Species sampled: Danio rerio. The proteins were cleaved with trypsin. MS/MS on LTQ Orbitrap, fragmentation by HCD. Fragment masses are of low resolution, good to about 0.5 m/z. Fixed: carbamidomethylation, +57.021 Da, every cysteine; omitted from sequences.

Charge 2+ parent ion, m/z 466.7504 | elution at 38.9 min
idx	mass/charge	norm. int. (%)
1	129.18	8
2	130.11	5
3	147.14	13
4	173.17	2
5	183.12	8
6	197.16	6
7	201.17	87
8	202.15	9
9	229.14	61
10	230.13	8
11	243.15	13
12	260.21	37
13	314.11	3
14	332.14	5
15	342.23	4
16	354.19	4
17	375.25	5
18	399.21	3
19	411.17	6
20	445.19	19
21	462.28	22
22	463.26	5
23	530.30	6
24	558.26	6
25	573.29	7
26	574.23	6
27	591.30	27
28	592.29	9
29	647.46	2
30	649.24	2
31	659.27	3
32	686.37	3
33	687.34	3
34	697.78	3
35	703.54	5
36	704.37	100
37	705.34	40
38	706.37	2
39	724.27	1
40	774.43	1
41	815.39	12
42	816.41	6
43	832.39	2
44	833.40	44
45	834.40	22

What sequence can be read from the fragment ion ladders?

For the precursor at m/z 466.7504 in charge state 2+, the neutral mass is 931.486 Da.

Reading from the C-terminal end, the y series starts at water plus a proton (19.018):
y1 147.14: +128.12 = K/Q
y2 260.21: +113.07 = L/I
y3 375.25: +115.04 = D
y4 462.28: +87.03 = S
y5 591.30: +129.02 = E
y6 704.37: +113.07 = L/I
y7 833.40: +129.03 = E
Final y -> MH+: 99.09 = V

The b series is read from the N-terminus and starts from a proton (1.007):
b2 229.14: +228.13 = a gap, perhaps D + L/I, or E + V, or M + P, or N + N
b3 342.23: +113.09 = L/I
b5 558.26: +216.03 = a gap, perhaps D + T, or E + S
Spacing between the final b ion and MH+ minus water: 356.22 = unidentified residues

The spectrum matches VELESDIK, whose calculated mass is 931.486 Da. The mass differences alone cannot distinguish L from I or K from Q.

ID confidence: 99%
What each peak is: y1 (147.14); y2 (260.21); y3 (375.25); y4 (462.28); y5 (591.30); y6 (704.37); y7 (833.40); b2 (229.14); b3 (342.23); b5 (558.26); y1-H2O (129.18); y2-NH3 (243.15); y4-NH3 (445.19); y5-H2O (573.29); y6-H2O (686.37); y7-H2O (815.39); a2 (201.17); a3 (314.11); a5 (530.30); y4+i (463.26); y5+i (592.29); y6+i (705.34); y7+i (834.40)